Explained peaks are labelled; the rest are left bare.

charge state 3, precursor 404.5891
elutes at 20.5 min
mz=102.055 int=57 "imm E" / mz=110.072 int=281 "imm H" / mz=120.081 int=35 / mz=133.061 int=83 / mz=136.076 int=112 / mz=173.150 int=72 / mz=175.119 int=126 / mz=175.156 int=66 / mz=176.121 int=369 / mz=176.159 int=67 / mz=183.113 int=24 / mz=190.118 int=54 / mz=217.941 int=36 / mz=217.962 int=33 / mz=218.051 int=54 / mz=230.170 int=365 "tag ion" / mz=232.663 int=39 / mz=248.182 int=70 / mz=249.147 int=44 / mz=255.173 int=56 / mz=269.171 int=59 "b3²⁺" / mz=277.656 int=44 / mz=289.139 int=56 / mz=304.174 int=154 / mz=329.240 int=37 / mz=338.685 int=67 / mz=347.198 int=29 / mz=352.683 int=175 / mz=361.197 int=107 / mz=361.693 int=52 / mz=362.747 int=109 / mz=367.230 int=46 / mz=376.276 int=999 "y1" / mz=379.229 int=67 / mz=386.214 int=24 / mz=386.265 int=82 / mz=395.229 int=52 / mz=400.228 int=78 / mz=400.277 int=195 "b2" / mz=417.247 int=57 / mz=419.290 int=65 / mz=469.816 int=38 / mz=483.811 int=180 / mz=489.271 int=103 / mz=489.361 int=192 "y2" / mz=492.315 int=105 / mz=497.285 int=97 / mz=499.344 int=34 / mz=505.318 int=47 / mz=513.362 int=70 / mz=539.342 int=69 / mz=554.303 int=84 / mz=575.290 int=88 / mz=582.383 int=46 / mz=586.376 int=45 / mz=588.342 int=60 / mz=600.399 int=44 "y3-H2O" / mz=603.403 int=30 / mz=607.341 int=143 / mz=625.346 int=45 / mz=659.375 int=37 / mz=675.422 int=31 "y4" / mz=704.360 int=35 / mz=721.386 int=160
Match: (tmt)-LGHGELK(tmt)
ID confidence: likely
Also possible: (tmt)-IGHGELK(tmt) (long shot)
Precursor neutral mass: 1210.745 Da

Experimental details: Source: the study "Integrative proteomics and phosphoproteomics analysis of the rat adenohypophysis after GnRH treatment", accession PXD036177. Species of origin: Rattus norvegicus. Sample details: material: adenohypophysis; multiplexed conditions: negative control and GnRH (gonadorelin) treated. The proteins had been digested by trypsin. Instrument and fragmentation method: Q Exactive HF, HCD.